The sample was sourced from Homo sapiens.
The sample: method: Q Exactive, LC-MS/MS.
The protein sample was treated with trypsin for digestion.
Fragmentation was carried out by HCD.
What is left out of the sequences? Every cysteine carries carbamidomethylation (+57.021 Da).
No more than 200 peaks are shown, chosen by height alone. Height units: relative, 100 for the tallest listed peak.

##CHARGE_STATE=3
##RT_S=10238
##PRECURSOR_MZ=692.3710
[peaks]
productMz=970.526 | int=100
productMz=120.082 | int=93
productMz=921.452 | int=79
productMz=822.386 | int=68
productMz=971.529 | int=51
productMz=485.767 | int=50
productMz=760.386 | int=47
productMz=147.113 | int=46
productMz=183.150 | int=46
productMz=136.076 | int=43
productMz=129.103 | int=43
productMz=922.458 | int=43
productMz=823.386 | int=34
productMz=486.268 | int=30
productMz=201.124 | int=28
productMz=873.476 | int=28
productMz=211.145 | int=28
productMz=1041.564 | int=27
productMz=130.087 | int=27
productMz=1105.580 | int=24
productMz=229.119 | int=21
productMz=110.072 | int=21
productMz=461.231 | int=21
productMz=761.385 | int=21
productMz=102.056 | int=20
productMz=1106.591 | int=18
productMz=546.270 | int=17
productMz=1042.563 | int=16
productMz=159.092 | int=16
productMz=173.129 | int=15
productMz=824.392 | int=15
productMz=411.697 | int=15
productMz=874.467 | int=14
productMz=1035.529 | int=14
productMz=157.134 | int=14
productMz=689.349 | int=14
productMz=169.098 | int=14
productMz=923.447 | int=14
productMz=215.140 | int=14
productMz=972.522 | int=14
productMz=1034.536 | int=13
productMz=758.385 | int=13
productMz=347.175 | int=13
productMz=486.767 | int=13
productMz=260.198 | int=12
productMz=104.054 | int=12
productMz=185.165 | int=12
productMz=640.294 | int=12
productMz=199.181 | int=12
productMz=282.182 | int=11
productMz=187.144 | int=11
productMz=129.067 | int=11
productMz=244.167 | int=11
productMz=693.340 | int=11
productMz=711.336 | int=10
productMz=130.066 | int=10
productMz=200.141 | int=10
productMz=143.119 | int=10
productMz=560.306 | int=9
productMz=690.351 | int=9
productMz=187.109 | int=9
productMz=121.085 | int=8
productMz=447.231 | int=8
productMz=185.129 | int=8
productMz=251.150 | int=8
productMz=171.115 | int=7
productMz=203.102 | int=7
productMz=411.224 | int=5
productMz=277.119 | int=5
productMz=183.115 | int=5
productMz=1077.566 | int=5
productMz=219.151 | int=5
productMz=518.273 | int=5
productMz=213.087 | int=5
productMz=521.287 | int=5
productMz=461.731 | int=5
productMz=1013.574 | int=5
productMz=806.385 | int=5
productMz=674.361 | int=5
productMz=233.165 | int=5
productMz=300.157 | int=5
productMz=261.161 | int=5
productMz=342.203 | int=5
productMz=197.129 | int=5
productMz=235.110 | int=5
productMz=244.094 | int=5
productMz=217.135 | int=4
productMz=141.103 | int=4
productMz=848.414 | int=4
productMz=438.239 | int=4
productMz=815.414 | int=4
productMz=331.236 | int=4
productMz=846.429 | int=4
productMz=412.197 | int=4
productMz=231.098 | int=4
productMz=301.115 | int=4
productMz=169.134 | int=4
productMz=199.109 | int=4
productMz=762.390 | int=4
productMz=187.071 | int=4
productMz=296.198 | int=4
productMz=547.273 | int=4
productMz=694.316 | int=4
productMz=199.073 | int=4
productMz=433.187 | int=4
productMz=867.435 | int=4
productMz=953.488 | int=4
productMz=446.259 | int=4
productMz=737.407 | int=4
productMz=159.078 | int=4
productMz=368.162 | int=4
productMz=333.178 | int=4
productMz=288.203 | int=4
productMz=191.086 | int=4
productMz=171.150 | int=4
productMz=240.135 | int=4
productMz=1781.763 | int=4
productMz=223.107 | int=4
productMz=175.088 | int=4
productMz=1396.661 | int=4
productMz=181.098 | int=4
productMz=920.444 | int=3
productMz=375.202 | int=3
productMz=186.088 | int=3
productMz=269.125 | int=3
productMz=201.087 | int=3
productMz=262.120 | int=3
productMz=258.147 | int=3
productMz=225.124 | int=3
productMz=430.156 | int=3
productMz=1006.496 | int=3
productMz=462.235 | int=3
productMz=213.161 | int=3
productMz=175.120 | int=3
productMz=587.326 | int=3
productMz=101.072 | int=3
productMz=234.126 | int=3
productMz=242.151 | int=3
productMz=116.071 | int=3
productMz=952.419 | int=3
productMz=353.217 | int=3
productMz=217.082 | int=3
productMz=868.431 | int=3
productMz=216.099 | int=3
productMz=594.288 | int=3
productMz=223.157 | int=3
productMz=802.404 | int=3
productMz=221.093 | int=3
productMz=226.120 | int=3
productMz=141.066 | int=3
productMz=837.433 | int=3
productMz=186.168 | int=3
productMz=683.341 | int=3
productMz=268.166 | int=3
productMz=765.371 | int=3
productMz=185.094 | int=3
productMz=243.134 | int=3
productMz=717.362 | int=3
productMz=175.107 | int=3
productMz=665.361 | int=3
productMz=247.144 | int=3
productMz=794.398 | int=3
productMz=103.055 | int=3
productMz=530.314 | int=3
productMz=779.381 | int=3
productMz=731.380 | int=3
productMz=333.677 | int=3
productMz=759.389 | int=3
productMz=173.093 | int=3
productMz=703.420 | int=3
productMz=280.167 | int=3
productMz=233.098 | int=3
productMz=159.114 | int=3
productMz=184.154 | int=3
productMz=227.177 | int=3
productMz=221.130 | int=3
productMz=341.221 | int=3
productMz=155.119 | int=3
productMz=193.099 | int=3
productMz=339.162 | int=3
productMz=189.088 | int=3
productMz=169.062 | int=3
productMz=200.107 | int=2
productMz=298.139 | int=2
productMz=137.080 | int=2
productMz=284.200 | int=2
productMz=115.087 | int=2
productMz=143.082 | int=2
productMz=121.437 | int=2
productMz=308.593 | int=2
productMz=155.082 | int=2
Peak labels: 147.113 (y1 +K), 260.198 (y2 +I), 331.236 (y3 +A), 446.259 (y4 +D), 560.306 (y5 +N), 689.349 (y6 +E), 760.386 (y7 +A), 873.476 (y8 +L), 970.526 (y9 +P), 485.767 (y9(2+)), 1041.564 (y10 +A), 521.287 (y10(2+)), 433.187 (b3 +REM[Oxidation]), 546.270 (b4 +I), 347.175 (b5(2+) +F), 822.386 (b6 +E), 411.697 (b6(2+)), 921.452 (b7 +V), 461.231 (b7(2+)), 1034.536 (b8 +L), 1105.580 (b9 +A), 815.414 (b14(2+)), 129.103 (y1-H2O), 130.087 (y1-NH3), 953.488 (y9-NH3), 269.125 (b2-NH3), 758.385 (b6-CH4SO), 141.103 (int AP-CO), 157.134 (int LA-CO), 159.078 (int DA-CO), 169.098 (int AP), 173.093 (int AE-CO), 183.150 (int PL-CO), 185.129 (int LA), 185.165 (int VL-CO), 187.071 (int DA), 201.087 (int AE), 201.124 (int EV-CO), 211.145 (int PL), 213.161 (int VL), 216.099 (int EN-CO), 229.119 (int EV), 233.165 (int IF-CO), 244.094 (int EN), 261.161 (int IF), 277.119 (int FE), 282.182 (int LAP), 284.200 (int VLA), 300.157 (int DAI), 301.115 (int NDA), 342.203 (int EVL), 353.217 (int APLA), 411.224 (int PLAE), 430.156 (int AEND), 640.294 (int PLAEND), 102.056 (immonium E), 104.054 (immonium M), 120.082 (immonium F), 121.085 (immonium F iso1), 184.154 (int PL-CO iso1), 186.168 (int VL-CO iso1), 412.197 (b6(2+) iso1), 461.731 (b7(2+) iso1), 462.235 (b7(2+) iso2), 486.268 (y9(2+) iso1), 486.767 (y9(2+) iso2), 547.273 (b4 iso1), 690.351 (y6 iso1), 759.389 (b6-CH4SO iso1), 761.385 (y7 iso1), 762.390 (y7 iso2), 823.386 (b6 iso1), 824.392 (b6 iso2), 922.458 (b7 iso1), 971.529 (y9 iso1), 1042.563 (y10 iso1), 1106.591 (b9 iso1)
Best match: REM[Oxidation]IFEVLAPLAENDAIK
Confidence: 99%
PTMs: oxidation on M3
Intensity explained: 69%
Bond coverage: 15 of 17
Organism: Homo sapiens
Stretches of unproven order: R1-M3